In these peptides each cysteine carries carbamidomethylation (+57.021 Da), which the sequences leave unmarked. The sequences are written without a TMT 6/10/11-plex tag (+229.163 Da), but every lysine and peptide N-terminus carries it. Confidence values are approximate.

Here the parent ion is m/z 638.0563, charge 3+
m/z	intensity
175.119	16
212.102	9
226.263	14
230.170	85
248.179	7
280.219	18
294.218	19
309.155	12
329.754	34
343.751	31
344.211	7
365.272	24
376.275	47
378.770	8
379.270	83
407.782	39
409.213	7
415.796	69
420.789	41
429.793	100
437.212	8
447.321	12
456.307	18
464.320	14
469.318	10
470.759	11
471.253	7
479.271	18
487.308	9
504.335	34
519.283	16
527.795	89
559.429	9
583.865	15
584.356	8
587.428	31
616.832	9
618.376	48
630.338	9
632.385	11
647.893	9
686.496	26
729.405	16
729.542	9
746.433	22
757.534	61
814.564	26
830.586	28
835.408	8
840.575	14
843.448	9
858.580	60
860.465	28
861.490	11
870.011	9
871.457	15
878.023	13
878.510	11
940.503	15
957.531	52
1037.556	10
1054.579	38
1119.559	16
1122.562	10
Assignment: KVATPPNQNQK (99%)
Calculated monoisotopic mass: 1911.1510 Da
Bonds covered: 9 of 10
Protein: Transmembrane protein 214 (TMEM214, Q6NUQ4)
Location: 94-104
Precursor neutral mass: 1911.147 Da
Order not shown by the fragments: P6-N7
Peak assignments: 376.275 -> y_1, 504.335 -> y_2, 618.376 -> y_3, 746.433 -> y_4, 957.531 -> y_6, 479.271 -> y_6^2+, 1054.579 -> y_7, 527.795 -> y_7^2+, 587.428 -> b_1, 294.218 -> b_1^2+, 686.496 -> b_2, 343.751 -> b_2^2+, 757.534 -> b_3, 379.270 -> b_3^2+, 858.580 -> b_4, 429.793 -> b_4^2+, 583.865 -> b_7^2+, 647.893 -> b_8^2+, 487.308 -> y_2-NH3, 729.405 -> y_4-NH3, 843.448 -> y_5-NH3, 940.503 -> y_6-NH3, 470.759 -> y_6-NH3^2+, 1037.556 -> y_7-NH3, 519.283 -> y_7-NH3^2+, 840.575 -> b_4-H2O, 420.789 -> b_4-H2O^2+, 469.318 -> b_5-H2O^2+, 559.429 -> a_1, 729.542 -> a_3, 830.586 -> a_4, 632.385 -> precursor-NH3^3+, 212.102 -> int(PN), 309.155 -> int(PPN), 437.212 -> int(PPNQ), 230.170 -> tag ion

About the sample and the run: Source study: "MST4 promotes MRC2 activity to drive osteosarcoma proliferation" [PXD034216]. organism=Homo sapiens. Sample details: strain: SaOS-2; material: osteosarcoma cells; tmt mix: MST4 overexpression and empty vector control, three replicates each. Peptides were generated by digestion with trypsin. Acquisition: HCD on Orbitrap Fusion.